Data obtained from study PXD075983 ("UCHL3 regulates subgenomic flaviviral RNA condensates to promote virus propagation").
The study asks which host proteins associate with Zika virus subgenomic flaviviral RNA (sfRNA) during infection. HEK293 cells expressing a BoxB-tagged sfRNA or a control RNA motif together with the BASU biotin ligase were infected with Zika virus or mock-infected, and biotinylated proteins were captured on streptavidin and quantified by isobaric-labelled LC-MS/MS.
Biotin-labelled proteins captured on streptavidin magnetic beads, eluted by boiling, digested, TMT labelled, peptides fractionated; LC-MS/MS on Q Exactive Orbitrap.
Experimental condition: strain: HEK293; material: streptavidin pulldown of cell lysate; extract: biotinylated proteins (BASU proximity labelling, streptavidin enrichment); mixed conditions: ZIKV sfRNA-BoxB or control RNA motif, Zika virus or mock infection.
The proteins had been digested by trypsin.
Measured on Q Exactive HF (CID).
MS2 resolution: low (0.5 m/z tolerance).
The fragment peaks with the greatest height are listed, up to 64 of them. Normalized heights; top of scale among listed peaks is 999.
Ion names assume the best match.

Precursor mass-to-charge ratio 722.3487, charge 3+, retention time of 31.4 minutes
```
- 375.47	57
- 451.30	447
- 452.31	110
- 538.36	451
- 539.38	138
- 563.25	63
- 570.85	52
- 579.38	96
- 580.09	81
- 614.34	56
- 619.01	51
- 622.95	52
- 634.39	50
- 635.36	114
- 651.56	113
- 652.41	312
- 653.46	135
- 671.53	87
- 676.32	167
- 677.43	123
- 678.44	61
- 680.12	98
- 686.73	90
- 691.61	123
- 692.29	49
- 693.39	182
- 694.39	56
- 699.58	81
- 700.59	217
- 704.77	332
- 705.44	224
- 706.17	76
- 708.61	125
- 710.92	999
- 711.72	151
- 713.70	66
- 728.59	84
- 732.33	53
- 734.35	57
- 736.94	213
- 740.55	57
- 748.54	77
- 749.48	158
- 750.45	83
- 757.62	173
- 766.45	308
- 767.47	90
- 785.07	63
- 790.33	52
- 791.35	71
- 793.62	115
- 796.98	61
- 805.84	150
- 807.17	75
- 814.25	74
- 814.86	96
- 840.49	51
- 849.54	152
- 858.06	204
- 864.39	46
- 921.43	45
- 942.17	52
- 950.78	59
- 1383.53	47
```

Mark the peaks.
451.30: y1; 538.36: y2; 652.41: y3; 766.45: y4; 579.38: y9^2; 622.95: y10^2; 651.56: y11^2; 680.12: y12^2; 708.61: y13^2; 736.94: y14^2; 793.62: y15^2; 693.39: b6; 864.39: b9; 921.43: b10; 619.01: b15^2; 700.59: b16^2; 757.62: b17^2; 858.06: b19^2; 634.39: y3-H2O; 635.36: y3-NH3; 563.25: b5-NH3; 676.32: b6-NH3; 732.33: b7-H2O; 790.33: b8-NH3; 452.31: y1 M+1; 539.38: y2 M+1; 653.46: y3 M+1; 694.39: b6 M+1; 767.47: y4 M+1

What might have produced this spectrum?
QHGEQLGGGGSGGGGYNNSK[TMTpro]
Probability: 0.99